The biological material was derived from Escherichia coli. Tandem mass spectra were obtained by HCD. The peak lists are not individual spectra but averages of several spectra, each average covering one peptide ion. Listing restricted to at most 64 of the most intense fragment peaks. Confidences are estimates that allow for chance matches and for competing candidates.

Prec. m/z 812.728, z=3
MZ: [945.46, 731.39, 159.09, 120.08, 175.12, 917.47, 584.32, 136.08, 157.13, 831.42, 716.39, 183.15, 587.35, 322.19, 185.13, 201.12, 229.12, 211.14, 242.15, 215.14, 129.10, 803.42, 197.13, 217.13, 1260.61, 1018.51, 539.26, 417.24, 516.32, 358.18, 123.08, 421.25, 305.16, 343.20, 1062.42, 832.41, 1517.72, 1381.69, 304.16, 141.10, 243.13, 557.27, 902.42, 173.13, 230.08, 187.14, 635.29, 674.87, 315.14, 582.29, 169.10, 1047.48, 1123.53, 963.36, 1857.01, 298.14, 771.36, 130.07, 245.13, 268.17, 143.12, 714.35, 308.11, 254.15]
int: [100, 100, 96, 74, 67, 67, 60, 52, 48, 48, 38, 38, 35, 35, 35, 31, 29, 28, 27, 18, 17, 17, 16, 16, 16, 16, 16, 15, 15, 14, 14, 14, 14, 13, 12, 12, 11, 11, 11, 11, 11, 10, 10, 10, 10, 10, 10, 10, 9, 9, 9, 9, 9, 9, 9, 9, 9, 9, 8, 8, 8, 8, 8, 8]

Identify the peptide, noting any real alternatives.
ALGTPLM(ox)SDPFGTNTWFYVFR (99%)

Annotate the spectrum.
175.12 -> y1, 322.19 -> y2, 421.25 -> y3, 584.32 -> y4, 731.39 -> y5, 917.47 -> y6, 1018.51 -> y7, 1047.48 -> y17++, 185.13 -> b2, 242.15 -> b3, 343.20 -> b4, 902.42 -> b9, 305.16 -> y2-NH3, 714.35 -> y5-NH3, 1517.72 -> y12-NH3, 157.13 -> a2, 183.15 -> PL-CO internal, 211.14 -> PL internal, 217.13 -> PF-CO internal, 245.13 -> PF internal, 358.18 -> PLM(ox) internal, 557.27 -> FYVF internal, 120.08 -> F immonium, 136.08 -> Y immonium, 159.09 -> W immonium

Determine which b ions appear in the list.
b2, b3, b4 and b9.

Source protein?
Outer membrane protein assembly factor BamE (bamE, P0A937), residues 58 to 78.

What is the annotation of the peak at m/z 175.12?
The peak at m/z 175.12 comes from y1, that is, the last residue (R), charge 1+.

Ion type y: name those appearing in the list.
y1, y2, y3, y4, y5, y6, y7 and y17.